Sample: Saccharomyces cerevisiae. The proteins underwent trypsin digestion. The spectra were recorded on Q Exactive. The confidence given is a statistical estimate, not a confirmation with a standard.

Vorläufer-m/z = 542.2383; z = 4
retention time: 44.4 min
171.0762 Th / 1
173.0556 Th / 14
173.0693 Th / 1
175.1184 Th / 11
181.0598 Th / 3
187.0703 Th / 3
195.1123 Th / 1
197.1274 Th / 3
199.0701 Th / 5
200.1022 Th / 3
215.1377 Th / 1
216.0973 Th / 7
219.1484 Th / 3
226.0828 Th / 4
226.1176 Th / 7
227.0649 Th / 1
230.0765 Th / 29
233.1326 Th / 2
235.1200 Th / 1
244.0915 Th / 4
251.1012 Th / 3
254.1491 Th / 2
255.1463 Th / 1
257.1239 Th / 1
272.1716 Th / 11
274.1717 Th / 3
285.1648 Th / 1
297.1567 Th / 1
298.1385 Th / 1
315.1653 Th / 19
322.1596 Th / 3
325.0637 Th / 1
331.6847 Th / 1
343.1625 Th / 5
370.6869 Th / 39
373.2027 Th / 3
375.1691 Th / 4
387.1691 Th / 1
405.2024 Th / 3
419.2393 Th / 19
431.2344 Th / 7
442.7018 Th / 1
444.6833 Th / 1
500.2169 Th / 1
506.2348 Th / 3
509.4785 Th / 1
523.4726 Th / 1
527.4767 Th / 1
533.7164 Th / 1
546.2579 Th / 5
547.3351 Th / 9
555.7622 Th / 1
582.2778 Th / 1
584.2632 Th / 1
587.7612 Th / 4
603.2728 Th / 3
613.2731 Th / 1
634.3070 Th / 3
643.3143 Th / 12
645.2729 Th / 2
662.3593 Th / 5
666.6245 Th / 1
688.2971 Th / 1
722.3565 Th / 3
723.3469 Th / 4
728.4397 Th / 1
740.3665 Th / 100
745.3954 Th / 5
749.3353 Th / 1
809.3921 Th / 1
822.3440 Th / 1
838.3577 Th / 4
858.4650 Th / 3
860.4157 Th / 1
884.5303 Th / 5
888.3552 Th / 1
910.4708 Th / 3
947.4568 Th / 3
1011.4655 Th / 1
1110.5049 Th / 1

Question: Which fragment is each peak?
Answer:
y1 +R: 175.1184
y2 +P: 272.1716
y3 +F: 419.2393
y4 +K: 547.3351
y4^2: 274.1717
y5 +D: 662.3593
y5^2: 331.6847
y6 +M(+15.99): 809.3921
y6^2: 405.2024
y8 +SD: 1011.4655
y8^2: 506.2348
y9^2 +Y: 587.7612
y10^2 +D: 645.2729
y14^3: 603.2728
b2 +NE: 244.0915
y2-NH3: 255.1463
y6-CH4SO: 745.3954
y6-CH4SO^2: 373.2027
y8-CH4SO: 947.4568
y9-CH4SO^2: 555.7622
y10-CH4SO^2: 613.2731
b2-H2O: 226.0828
b2-NH3: 227.0649
a2: 216.0973

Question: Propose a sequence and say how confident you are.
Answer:
1) NEDQRPHDYSDM(+15.99)DKFPR	99%

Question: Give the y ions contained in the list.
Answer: y1, y2, y3, y4, y5, y6, y8, y9, y10 and y14.